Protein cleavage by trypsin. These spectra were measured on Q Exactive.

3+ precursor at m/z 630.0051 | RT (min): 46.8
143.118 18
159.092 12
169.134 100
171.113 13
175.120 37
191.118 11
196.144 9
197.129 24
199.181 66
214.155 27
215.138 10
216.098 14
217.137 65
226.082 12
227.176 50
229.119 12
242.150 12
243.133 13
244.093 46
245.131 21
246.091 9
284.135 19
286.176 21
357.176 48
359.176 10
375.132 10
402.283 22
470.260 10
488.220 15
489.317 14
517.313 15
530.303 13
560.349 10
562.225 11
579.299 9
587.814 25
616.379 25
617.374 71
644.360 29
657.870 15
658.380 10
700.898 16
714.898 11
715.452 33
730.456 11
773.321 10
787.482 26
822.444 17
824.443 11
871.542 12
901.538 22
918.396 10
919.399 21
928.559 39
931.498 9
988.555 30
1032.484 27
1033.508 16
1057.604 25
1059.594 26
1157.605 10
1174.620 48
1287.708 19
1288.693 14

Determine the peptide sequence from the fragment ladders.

The precursor's neutral mass is 1886.993 Da, given m/z 630.0051 and charge 3+.

y ladder, starting at 19.018 for water plus a proton, read from the C-terminus:
y1 175.120: +156.102 = R
y3 402.283: +227.163 = a gap that could be K + V
y4 489.317: +87.034 = S
y5 560.349: +71.032 = A
y6 617.374: +57.025 = G
y7 730.456: +113.082 = L/I
y8 787.482: +57.026 = G
y10 988.555: +201.073 = a gap that could be N + S
y11 1059.594: +71.039 = A
y12 1174.620: +115.026 = D
y13 1287.708: +113.088 = L/I
Step from the final y ion to the whole peptide (MH+): 600.29 = a stretch that the mass alone does not identify

b ladder, starting at 1.007 for a proton, read from the N-terminus:
b2 245.131: +244.124 = a gap that could be F + P, or L/I + M
b3 359.176: +114.045 = N
b4 488.220: +129.044 = E

Between the cleavages of b 488.220 and y 1287.708, by the precursor mass: 113.08 = L/I

Together the steps give {244.124}NELLDA{201.073}GLGAS{227.163}R, with each open stretch written as its mass. I and L are not distinguished.

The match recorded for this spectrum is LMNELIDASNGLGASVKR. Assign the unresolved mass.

244.124 = LM (calculated 244.125)
201.073 = SN (calculated 201.075)
227.163 = VK (calculated 227.163)
Calculated mass 1886.988 Da; observed 1886.993 Da.

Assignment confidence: 99%
Annotated peaks:
ion	m/z
y1	175.120
y3	402.283
y4	489.317
y5	560.349
y6	617.374
y7	730.456
y8	787.482
y10	988.555
y11	1059.594
y11^2	530.303
y12	1174.620
y12^2	587.814
y13	1287.708
y13^2	644.360
y14^2	700.898
y16^2	822.444
b2	245.131
b3	359.176
b4	488.220
y12-NH3	1157.605
y12-NH3^2	579.299
a2	217.137
internal-GAS	216.098
internal-LGA	242.150
internal-NEL	357.176
internal-MNE	375.132
internal-NELI	470.260